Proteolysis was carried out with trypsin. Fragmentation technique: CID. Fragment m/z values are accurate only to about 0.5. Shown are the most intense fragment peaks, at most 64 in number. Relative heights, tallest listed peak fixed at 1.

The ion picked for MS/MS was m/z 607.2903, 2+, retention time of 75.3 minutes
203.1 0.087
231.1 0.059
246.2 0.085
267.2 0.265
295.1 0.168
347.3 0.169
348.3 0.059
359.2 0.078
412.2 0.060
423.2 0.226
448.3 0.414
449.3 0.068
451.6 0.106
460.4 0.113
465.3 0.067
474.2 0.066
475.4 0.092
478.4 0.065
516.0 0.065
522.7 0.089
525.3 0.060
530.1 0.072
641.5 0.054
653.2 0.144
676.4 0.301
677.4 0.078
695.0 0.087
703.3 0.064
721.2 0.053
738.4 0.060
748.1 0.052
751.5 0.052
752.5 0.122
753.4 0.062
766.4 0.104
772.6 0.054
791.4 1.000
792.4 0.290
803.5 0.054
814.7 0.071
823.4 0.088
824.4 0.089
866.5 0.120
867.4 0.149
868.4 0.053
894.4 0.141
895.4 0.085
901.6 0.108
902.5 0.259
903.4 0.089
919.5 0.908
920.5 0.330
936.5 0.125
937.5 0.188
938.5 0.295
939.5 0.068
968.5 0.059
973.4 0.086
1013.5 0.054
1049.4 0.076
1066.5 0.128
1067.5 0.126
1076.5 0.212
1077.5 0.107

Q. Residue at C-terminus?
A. It is lysine (K).

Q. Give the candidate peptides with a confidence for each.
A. M[Oxidation]FQDDITTVK
Assignment confidence: confident

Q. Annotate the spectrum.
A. y2 246.2, y3 347.3, y4 448.3, y6 676.4, y7 791.4, y8 919.5, y8++ 460.4, y9 1066.5, b2 295.1, b3 423.2, b5 653.2, b6 766.4, b7 867.4, b8 968.5, b9 1067.5, y8-NH3 902.5, a2 267.2, a6 738.4, y4 M+1 449.3, y6 M+1 677.4, y7 M+1 792.4, b7 M+1 868.4, y8-NH3 M+1 903.4, y8 M+1 920.5